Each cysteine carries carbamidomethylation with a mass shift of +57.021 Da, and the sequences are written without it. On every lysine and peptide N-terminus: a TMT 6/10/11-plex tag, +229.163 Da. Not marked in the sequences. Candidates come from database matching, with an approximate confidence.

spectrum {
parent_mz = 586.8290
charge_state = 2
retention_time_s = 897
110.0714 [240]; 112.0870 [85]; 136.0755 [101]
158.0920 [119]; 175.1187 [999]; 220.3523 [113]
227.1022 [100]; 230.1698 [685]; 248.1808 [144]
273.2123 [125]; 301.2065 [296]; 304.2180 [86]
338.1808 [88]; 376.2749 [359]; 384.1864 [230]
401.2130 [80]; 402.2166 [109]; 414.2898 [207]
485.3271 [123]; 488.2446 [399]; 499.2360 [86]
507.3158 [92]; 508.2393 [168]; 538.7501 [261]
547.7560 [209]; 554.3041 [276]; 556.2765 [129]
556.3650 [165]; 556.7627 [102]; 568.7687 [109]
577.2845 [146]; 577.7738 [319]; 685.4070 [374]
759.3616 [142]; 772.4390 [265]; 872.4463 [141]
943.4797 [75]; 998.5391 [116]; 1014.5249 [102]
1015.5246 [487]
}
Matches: {"AIAAESPER": 0.99}
Chemical formula: C47[13C]4H86N13[15N]O17 | Theoretical neutral mass: 1171.6400 Da | Mass error: +2.9 ppm | Share of listed intensity explained: 55% | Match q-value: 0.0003 | Observed mass: 1171.643 Da | Order taken from the database: P7-E8
Peak annotations:
112.0870,imm R-NH3
158.0920,y1-NH3
175.1187,y1
227.1022,int PE
230.1698,intact tag
273.2123,a1
301.2065,b1
384.1864,y3-NH3
401.2130,y3
414.2898,b2
485.3271,b3
488.2446,y4
556.3650,b4
685.4070,b5
759.3616,y7
772.4390,b6
872.4463,y8
998.5391,b8

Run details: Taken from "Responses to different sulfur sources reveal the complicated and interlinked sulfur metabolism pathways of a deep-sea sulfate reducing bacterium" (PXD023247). The sample was taken from Oceanidesulfovibrio marinus. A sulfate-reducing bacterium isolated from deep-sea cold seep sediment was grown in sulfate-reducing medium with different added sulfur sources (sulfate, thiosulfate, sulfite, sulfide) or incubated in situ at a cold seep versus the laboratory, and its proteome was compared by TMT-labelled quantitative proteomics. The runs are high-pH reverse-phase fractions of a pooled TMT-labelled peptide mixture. Recorded for this sample: run type: fraction series; strain: CS1; material: cells. The protease here was trypsin. The instrument in this experiment was Q Exactive Plus; ions were fragmented by HCD.